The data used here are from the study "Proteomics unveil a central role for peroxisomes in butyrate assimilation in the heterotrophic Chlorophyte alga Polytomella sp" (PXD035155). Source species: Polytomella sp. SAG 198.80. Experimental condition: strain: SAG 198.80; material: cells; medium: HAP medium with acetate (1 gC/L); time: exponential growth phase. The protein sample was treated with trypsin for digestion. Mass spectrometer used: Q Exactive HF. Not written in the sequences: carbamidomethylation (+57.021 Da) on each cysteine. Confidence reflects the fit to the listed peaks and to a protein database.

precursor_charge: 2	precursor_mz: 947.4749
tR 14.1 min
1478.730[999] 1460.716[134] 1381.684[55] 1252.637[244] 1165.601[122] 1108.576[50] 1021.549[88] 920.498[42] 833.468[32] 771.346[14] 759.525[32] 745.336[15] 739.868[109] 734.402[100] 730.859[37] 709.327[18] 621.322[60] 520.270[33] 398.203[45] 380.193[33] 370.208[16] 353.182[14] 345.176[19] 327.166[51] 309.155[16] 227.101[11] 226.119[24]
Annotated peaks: 520.270 is y5, 621.322 is y6, 734.402 is y7, 833.468 is y8, 920.498 is y9, 1021.549 is y10, 1108.576 is y11, 1165.601 is y12, 1252.637 is y13, 1381.684 is y14, 1478.730 is y15, 739.868 is y15++, 345.176 is b4, 1460.716 is y15-H2O, 730.859 is y15-H2O++, 226.119 is b3-H2O, 327.166 is b4-H2O, 398.203 is b5-H2O, 227.101 is int PE
Candidate sequences:
* ATATAPESGSTSVLTSANTK: confident
Modifications: none | Elemental formula: C77H132N22O33 | Error: +1.3 ppm | Cleavages seen: 12 of 19 | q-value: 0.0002 | Protein: C2H2-type domain-containing protein (PPAR00522_LOCUS6609, A0A6U0V2M0) | Position in protein: 608-627 | Observed mass: 1892.935 Da | Order taken from the database: A1-T4, S16-K20